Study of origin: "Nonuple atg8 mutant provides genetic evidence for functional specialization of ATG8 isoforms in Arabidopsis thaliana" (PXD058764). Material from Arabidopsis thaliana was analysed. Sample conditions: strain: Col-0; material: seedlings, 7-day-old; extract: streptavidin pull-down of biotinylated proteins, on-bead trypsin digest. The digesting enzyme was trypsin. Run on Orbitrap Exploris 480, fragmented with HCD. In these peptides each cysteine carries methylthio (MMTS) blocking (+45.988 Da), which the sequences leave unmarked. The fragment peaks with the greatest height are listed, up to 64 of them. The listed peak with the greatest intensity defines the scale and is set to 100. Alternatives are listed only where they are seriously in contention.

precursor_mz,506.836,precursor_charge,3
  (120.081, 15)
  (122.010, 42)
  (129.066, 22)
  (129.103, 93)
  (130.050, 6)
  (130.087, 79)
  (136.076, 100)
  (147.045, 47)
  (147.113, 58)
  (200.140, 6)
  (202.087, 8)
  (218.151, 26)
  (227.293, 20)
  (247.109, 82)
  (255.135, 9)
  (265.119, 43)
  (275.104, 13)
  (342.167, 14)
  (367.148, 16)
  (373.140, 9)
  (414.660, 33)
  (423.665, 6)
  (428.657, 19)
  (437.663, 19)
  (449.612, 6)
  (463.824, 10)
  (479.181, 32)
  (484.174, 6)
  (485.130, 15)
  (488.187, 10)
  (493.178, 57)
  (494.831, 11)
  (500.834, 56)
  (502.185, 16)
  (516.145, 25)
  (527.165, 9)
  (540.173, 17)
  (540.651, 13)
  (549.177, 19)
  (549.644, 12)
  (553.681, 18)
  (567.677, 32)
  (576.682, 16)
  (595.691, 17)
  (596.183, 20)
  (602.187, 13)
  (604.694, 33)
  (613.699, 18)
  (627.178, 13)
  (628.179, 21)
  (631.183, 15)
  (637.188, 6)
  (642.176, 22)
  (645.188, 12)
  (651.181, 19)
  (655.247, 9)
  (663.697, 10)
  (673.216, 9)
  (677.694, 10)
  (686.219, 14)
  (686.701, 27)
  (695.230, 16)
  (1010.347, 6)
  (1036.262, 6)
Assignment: EYEATLEECCAK with a calcium ion in place of two protons (+37.947 Da) (unlocalised), strong
From protein: Albumin (ALB, P02769)
Protein positions: 375-386
Protein's organism: Bos taurus
Peaks accounted for: 129.103: y1-H2O | 130.087: y1-NH3 | 136.076: imm Y | 147.113: y1 | 200.140: y2-H2O | 218.151: y2 | 265.119: a2 | 275.104: b2-H2O | 367.148: y3 | 463.824: y11^3 | 500.834: p-H2O^3 | 516.145: y4 | 540.173: y9-H2O^2 | 549.177: y9^2 | 604.694: y10-H2O^2 | 613.699: y10^2 | 627.178: y5-H2O | 645.188: y5 | 686.219: y11-H2O^2 | 695.230: y11^2